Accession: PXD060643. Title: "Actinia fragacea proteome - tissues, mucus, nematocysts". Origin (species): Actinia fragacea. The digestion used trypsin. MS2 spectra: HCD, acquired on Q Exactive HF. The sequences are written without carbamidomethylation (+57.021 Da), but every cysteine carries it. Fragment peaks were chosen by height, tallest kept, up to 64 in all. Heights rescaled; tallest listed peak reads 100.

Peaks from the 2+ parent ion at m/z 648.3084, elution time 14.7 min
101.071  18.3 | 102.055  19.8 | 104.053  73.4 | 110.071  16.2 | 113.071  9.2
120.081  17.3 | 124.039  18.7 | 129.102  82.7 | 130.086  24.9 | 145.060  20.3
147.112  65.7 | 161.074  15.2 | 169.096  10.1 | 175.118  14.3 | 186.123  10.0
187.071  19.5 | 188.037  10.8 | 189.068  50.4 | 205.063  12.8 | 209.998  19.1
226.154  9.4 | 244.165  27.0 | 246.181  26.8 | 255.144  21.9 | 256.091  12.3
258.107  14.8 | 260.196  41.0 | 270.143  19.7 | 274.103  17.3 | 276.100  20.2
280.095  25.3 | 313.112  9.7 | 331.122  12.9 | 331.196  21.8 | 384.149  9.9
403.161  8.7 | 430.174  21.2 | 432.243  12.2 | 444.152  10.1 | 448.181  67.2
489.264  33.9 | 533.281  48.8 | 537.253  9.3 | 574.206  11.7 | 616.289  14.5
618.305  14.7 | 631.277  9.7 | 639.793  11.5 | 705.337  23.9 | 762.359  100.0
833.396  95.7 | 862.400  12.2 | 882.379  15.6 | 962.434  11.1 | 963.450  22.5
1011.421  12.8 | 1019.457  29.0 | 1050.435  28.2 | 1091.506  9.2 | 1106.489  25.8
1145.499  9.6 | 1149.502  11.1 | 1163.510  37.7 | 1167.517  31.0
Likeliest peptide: KGVESDMSSEVK
Assignment confidence: 0.99
Calculated monoisotopic mass: 1294.6075 Da; Explained intensity: 28%; Bonds covered: 7 of 11; Protein match: heme oxygenase (biliverdin-producing) (LOC116298139, A0A6P8I4I4); Observed mass: 1294.602 Da; Peptide ends: one end was not made by the enzyme
Fragment assignments:
| m/z | ion |
|---|---|
| 102.055 | immonium E |
| 104.053 | immonium M |
| 129.102 | y1-H2O+ |
| 130.086 | y1-NH3+ |
| 147.112 | y1+ |
| 169.096 | b2-NH3+ |
| 186.123 | b2+ |
| 246.181 | y2+ |
| 616.289 | b6+ |
| 639.793 | parent-NH3++ |
| 882.379 | y8+ |
| 1011.421 | y9+ |
| 1050.435 | b10+ |
| 1149.502 | b11+ |
| 1167.517 | y11+ |